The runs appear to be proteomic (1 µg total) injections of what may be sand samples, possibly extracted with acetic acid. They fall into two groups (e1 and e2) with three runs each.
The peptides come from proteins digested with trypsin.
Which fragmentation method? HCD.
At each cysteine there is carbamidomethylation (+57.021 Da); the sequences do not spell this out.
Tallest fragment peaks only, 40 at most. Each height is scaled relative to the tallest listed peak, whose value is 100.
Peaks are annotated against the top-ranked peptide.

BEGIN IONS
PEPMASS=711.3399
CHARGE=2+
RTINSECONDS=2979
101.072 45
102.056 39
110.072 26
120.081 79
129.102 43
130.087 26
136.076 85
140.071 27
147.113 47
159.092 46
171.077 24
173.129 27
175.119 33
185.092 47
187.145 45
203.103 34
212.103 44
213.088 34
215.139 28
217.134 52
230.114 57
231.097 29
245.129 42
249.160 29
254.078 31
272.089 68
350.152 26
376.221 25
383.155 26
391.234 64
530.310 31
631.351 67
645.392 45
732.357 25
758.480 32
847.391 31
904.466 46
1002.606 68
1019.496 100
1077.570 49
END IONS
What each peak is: 175.12: y1 | 530.31: y5 | 631.35: y6 | 904.47: y8 | 1019.50: y9 | 272.09: b3-H2O
Peptide: DSSIDCLTANLGR
How sure: 90%
Also possible: none
Modified residues: only the fixed ones | Molecular formula: C56H96N18O23S | Calculated mass: 1420.6616 Da | Precursor neutral mass: 1420.665 Da
Looks chimeric with: ETSTPFIGVITQK (2+), giving 147.11: y1 | 231.10: b2 | 376.22: y3 | 645.39: y6 | 758.48: y7 | 1002.61: y9